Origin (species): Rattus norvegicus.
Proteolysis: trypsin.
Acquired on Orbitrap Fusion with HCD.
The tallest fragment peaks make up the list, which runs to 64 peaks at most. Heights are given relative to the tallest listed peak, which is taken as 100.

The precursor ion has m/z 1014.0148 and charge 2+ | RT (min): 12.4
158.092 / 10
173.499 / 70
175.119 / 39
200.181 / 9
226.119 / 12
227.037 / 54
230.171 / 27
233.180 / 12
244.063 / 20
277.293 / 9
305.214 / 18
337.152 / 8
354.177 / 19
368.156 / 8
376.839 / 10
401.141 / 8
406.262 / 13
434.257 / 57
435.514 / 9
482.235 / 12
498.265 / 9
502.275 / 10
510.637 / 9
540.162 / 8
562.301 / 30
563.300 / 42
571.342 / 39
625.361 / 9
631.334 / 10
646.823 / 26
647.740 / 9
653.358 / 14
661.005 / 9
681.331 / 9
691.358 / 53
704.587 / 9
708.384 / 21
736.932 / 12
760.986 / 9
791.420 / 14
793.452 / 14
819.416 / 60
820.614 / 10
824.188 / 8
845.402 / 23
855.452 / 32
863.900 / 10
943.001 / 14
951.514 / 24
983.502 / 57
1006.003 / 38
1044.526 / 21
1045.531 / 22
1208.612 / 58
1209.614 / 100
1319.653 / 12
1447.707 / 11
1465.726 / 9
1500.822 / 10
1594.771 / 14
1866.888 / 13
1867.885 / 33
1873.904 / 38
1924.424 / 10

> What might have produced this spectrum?
[TMTpro]-EEQQPQPQQQQAQR (0.99)

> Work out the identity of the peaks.
158.092: y1-NH3; 175.119: y1; 305.214: intact tag; 354.177: QQP internal; 406.262: a1; 434.257: b1; 482.235: QQPQ internal; 502.275: y4; 563.300: b2; 681.331: PQQQQA internal; 691.358: b3; 791.420: a4; 819.416: b4; 983.502: y8; 1044.526: b6; 1045.531: b6 13C; 1208.612: y10; 1319.653: y11-NH3; 1447.707: y12-NH3

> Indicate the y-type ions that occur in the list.
y1, y4, y8 and y10.